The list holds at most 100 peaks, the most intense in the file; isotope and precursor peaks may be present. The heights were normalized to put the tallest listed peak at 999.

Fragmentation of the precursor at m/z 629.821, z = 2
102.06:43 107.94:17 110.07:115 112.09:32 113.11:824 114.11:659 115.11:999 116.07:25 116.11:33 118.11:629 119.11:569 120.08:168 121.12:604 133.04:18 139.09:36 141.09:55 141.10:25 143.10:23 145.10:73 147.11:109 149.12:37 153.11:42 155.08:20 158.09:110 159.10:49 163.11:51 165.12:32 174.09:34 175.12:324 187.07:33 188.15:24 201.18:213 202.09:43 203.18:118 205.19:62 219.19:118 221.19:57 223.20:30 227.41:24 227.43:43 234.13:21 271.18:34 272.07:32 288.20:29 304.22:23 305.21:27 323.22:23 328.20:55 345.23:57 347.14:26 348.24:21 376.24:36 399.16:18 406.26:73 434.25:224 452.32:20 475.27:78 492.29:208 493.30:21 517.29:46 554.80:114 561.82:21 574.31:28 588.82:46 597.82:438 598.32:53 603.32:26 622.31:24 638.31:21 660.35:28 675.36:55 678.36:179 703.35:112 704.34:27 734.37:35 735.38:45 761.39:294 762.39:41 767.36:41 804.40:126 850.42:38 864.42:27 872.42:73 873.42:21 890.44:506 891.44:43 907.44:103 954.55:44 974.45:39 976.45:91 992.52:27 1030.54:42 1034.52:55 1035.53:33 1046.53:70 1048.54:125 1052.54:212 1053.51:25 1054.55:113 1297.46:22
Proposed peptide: [iTRAQ8plex]-EM[Oxidation]GEFGLR, probability 99%
Calculated monoisotopic mass: 1257.6330 Da; Explained intensity: 62%; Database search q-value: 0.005; Residues whose order the peaks leave open: none
Annotation: 102.06 E immonium, 112.09 R-NH3 immonium, 113.11 reporter ion, 114.11 reporter ion, 115.11 reporter ion, 116.11 reporter ion, 118.11 reporter ion, 119.11 reporter ion, 121.12 reporter ion, 158.09 y(1)-NH3, 175.12 y(1), 271.18 y(2)-NH3, 288.20 y(2), 305.21 cleaved tag, 328.20 y(3)-NH3, 345.23 y(3), 406.26 a(1), 434.25 b(1), 475.27 y(4)-NH3, 492.29 y(4), 493.30 y(4) 13C, 517.29 b(2)-CH4SO, 574.31 b(3)-CH4SO, 597.82 prec-CH4SO²⁺, 598.32 prec-CH4SO²⁺ 13C, 603.32 y(5)-H2O, 638.31 b(3), 678.36 y(6), 761.39 y(7)-CH4SO, 762.39 y(7)-CH4SO 13C, 767.36 b(4), 850.42 b(5)-CH4SO

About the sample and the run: Material from Capra hircus was analysed. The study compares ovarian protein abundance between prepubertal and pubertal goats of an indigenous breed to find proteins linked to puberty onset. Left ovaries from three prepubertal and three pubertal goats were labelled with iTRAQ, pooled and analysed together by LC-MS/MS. Sample conditions: strain: Anhui white goat; material: ovary; itraq mix: prepubertal and pubertal ovaries. Peptides were produced with trypsin as the protease. Measurements were performed with Q Exactive HF as the instrument.